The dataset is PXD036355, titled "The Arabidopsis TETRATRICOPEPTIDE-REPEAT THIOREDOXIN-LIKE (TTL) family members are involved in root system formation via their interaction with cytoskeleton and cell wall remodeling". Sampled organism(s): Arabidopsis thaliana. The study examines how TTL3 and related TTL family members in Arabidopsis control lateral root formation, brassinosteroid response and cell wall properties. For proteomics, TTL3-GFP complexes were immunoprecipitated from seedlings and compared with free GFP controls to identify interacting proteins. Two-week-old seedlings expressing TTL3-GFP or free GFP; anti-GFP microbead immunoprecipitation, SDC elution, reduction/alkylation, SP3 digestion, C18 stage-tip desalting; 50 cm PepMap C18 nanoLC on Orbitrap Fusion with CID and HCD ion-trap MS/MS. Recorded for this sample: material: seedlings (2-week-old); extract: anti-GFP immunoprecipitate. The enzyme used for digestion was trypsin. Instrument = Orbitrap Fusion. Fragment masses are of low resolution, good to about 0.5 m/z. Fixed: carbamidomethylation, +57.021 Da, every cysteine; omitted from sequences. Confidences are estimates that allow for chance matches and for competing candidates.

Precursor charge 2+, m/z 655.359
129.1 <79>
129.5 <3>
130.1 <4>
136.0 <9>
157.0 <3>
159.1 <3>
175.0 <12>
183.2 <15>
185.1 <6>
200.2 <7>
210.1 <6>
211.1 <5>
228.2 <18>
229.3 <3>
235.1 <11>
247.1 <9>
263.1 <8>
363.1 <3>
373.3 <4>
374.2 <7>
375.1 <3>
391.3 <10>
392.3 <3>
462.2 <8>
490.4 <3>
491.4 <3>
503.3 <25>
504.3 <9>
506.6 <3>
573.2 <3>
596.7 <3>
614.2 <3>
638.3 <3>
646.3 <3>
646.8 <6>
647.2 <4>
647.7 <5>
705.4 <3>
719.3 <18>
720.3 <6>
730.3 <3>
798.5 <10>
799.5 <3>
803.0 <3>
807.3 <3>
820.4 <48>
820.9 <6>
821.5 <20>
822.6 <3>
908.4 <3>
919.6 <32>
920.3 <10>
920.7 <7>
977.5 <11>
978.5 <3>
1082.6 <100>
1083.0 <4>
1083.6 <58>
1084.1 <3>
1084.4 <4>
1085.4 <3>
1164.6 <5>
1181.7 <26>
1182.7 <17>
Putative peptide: KVYVTTDGSAIR
Probability: 0.99
Modified residues: none
Monoisotopic mass: 1308.7038 Da
Explained intensity: 51%
Residues whose order the peaks leave open: T6-D7, G8-I11
Fragment ions: y1+ = 175.0 | y5+ = 503.3 | y7+ = 719.3 | y8+ = 820.4 | y9+ = 919.6 | y10+ = 1082.6 | y11+ = 1181.7 | b2+ = 228.2 | b3+ = 391.3 | b4+ = 490.4 | b7+ = 807.3 | y11-NH3+ = 1164.6 | b2-H2O+ = 210.1 | b3-H2O+ = 373.3 | b3-NH3+ = 374.2 | a2+ = 200.2 | immonium Y = 136.0 | b3+ isotope = 392.3 | y5+ isotope = 504.3 | y7+ isotope = 720.3 | y11+ isotope = 1182.7